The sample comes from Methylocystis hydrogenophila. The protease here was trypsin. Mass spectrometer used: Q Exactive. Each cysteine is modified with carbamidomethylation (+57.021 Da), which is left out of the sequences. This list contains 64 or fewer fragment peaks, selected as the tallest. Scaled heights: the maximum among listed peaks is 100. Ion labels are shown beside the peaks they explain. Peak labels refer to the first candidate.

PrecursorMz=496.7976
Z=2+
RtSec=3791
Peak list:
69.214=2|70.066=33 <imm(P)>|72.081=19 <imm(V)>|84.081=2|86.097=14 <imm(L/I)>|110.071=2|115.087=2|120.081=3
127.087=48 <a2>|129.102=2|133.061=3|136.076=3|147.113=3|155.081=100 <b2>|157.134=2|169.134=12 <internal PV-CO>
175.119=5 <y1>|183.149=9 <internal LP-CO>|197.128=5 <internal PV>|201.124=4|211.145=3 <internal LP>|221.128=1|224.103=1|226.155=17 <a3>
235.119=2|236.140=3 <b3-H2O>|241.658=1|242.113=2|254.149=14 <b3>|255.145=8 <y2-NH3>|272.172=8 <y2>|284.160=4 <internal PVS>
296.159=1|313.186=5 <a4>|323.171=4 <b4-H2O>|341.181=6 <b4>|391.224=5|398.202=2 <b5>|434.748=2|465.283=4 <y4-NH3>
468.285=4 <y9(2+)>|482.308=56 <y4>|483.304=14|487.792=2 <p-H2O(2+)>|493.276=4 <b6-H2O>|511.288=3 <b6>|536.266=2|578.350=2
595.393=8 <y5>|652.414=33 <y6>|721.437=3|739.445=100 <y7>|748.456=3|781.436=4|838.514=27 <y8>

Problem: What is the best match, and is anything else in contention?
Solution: GPVSGLPLPR (99%)

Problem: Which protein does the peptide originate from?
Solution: SH3b domain-containing protein (LMG27198_03090, A0A9W6GQP4, Methylocystis echinoides), residues 27 to 36 (not unique: other genes encoding it, 2).

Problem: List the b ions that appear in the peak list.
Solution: b2, b3, b4, b5 and b6.